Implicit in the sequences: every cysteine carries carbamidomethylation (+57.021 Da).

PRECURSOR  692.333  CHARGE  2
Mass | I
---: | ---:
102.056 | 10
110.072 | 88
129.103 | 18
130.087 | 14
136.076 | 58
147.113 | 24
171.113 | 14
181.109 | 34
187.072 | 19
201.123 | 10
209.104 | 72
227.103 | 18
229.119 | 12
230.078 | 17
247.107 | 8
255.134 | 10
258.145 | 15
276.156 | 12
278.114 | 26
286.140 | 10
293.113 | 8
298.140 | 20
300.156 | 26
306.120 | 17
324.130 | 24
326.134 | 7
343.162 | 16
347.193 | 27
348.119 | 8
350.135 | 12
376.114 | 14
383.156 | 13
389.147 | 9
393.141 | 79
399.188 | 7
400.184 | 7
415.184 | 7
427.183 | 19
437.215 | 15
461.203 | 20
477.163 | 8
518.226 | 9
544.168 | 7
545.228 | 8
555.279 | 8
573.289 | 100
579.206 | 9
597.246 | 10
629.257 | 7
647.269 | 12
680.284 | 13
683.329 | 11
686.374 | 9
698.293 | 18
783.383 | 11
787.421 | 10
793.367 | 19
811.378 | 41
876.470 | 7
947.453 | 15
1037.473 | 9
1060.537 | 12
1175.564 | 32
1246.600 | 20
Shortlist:
  HADLCTLPEAEK (0.99)
Modifications: only the fixed ones; Formula: C58H94N16O21S; Calculated monoisotopic mass: 1382.6500 Da; Share of listed intensity explained: 67%; Bonds covered: 10 of 11; Stretches of unproven order: P8-E9
Ion assignments: 102.06 -> imm. E, 110.07 -> imm. H, 129.10 -> y1-H2O, 130.09 -> y1-NH3, 147.11 -> y1, 181.11 -> a2, 187.07 -> internal-AD, 201.12 -> internal-DL-CO, 209.10 -> b2, 227.10 -> internal-PE, 229.12 -> internal-DL, 258.15 -> y2-H2O, 276.16 -> y2, 298.14 -> internal-PEA, 300.16 -> internal-ADL, 306.12 -> b3-H2O, 324.13 -> b3, 347.19 -> y3, 389.15 -> internal-DLC, 427.18 -> internal-PEAE, 437.22 -> b4, 555.28 -> y5-H2O, 573.29 -> y5, 597.25 -> b5, 680.28 -> b6-H2O, 683.33 -> precursor-H2O++, 686.37 -> y6, 698.29 -> b6, 783.38 -> a7, 787.42 -> y7, 793.37 -> b7-H2O, 811.38 -> b7, 947.45 -> y8, 1037.47 -> b9, 1060.54 -> y9, 1175.56 -> y10, 1246.60 -> y11

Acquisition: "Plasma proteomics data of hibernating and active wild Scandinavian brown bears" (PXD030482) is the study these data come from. Material from Ursus arctos arctos was analysed. Conditions of this sample: material: blood plasma (EDTA); extract: 50K MWCO filter permeate. Enzyme used for proteolysis: trypsin. Spectra were recorded on Q Exactive HF using HCD fragmentation.